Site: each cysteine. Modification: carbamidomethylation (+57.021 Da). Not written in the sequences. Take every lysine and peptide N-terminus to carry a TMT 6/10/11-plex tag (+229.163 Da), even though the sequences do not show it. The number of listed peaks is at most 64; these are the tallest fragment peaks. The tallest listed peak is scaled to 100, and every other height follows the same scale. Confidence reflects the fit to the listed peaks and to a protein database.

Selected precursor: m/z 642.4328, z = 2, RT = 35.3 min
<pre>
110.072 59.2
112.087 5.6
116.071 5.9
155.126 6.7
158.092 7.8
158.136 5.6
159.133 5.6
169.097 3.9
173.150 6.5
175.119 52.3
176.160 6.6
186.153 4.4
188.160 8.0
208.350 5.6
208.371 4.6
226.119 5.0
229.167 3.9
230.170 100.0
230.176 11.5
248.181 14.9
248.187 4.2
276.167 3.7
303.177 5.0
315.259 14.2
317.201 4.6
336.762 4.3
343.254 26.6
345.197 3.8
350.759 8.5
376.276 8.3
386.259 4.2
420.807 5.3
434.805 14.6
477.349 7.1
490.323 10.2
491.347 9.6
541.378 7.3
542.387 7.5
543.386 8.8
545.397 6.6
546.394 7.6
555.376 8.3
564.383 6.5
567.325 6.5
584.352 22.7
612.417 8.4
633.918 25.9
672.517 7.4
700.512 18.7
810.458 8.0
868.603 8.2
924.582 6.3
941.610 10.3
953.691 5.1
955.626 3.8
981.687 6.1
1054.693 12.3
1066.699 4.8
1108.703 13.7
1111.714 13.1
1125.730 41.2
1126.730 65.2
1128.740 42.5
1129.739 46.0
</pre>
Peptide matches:
* LKPALQR (prob. 0.80)
* IKPALQR (prob. 0.15)
Mass alone cannot separate the I and L versions.
Peak assignments for the first candidate: 175.119 = y1, 303.177 = y2, 584.352 = y5, 941.610 = y6, 343.254 = b1, 700.512 = b2, 868.603 = b4, 434.805 = b4²⁺, 981.687 = b5, 491.347 = b5²⁺, 555.376 = b6²⁺, 158.092 = y1-NH3, 567.325 = y5-NH3, 924.582 = y6-NH3, 315.259 = a1, 672.517 = a2, 953.691 = a5, 633.918 = parent-NH3²⁺, 112.087 = R-NH3 immonium, 230.170 = whole tag

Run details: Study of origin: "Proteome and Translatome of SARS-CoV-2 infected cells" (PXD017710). Material from Homo sapiens was analysed. Recorded for this sample: run type: fraction series; material: cells; fraction: 8. Protease: trypsin. Instrument: Q Exactive HF, HCD.